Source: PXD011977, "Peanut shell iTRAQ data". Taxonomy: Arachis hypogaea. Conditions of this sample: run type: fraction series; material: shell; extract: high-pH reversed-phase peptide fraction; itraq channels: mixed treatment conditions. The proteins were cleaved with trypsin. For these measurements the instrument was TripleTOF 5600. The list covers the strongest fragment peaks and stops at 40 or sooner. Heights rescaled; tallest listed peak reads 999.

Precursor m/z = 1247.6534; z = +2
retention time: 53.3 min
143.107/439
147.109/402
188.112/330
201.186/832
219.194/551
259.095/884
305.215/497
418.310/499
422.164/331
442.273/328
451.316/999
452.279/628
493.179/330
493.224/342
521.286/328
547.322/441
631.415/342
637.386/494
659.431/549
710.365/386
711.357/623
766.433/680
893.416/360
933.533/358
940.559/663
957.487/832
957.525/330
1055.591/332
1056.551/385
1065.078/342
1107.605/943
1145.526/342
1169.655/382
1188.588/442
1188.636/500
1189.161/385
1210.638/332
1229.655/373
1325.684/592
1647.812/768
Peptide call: [+304.2054]-FSGDVFVLDTETLEWK[+304.2054] (99%)
Mods: an iTRAQ 8-plex tag on the N-terminus and an iTRAQ 8-plex tag on K16
Elemental formula: C102[13C]14H176N24[15N]2O34
Calculated mass: 2493.3253 Da
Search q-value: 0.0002
Taxon: Arachis hypogaea
Observed mass: 2493.292 Da
Residues the ladder does not order: S2-D4, V5-F6, T10-L13
Identified fragments: 451.316 [y1+], 637.386 [y2+], 766.433 [y3+], 1210.638 [y7+], 1325.684 [y8+], 452.279 [b1+], 711.357 [b4+], 957.487 [b6+], 1056.551 [b7+], 1169.655 [b8+]